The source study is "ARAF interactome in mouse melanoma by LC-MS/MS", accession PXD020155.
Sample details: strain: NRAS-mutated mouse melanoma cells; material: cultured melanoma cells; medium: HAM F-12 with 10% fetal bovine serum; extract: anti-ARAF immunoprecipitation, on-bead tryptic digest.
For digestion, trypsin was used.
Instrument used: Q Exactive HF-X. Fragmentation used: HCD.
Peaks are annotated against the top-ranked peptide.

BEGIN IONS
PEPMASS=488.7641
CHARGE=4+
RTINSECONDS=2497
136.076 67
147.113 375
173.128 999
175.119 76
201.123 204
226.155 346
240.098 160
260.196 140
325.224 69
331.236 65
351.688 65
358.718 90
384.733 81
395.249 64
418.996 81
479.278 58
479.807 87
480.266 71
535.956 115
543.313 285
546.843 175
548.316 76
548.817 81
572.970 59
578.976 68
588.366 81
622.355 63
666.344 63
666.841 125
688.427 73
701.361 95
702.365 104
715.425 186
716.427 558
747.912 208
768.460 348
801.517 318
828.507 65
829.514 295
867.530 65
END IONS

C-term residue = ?
That is lysine (K).

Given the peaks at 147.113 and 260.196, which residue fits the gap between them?
Here the gap is 113.083, a match for leucine or isoleucine (L/I) with its residue mass of 113.084.

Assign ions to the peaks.
y1 = 147.11; y2 = 260.20; y3 = 331.24; y5 = 543.31; y7 = 768.46; y7(2+) = 384.73; y8 = 867.53; y10(2+) = 546.84; y14(2+) = 747.91; b2 = 201.12; y11-H2O(2+) = 588.37; a2 = 173.13; PK internal = 226.16; PKV internal = 325.22; PKPDAL internal = 622.36

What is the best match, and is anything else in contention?
SLEQGDETPKVPKPDALK [99%]

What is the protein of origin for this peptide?
Protein PRRC2A (Prrc2a, Q7TSC1), residues 967 to 984.

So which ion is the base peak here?
The peak at m/z 173.128 belongs to a2, i.e. the first 2 residues (SL), charge 1+, minus CO.